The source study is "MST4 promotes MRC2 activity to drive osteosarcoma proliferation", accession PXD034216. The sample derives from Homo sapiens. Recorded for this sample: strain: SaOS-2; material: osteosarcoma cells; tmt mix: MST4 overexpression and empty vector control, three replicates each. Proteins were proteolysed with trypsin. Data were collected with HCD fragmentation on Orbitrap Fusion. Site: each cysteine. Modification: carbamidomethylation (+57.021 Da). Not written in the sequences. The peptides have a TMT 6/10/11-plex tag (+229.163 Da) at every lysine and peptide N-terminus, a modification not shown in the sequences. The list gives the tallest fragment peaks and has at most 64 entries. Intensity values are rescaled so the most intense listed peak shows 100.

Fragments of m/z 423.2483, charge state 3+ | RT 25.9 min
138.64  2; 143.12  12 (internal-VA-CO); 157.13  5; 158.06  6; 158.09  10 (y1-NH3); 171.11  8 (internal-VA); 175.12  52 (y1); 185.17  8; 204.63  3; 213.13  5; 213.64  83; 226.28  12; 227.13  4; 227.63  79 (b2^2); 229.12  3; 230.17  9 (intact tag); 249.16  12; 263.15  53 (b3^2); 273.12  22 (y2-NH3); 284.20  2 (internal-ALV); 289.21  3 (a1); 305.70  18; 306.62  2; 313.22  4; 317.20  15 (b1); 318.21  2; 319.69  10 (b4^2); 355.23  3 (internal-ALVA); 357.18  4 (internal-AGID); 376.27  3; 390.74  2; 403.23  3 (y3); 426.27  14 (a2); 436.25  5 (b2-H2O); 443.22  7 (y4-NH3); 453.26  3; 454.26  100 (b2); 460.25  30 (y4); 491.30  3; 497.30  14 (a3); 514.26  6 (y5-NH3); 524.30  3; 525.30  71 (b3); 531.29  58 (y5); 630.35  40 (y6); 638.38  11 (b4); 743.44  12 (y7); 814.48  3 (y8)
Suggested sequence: SHALVAGIDR
Conf.: very high, 99%
Mods: only the fixed ones
Calculated monoisotopic mass: 1266.7247 Da
Mass error: -1.3 ppm
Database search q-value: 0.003
From protein: Large ribosomal subunit protein eL27 (RPL27, P61353)
Measured neutral mass: 1266.723 Da
Order not shown by the fragments: I8-D9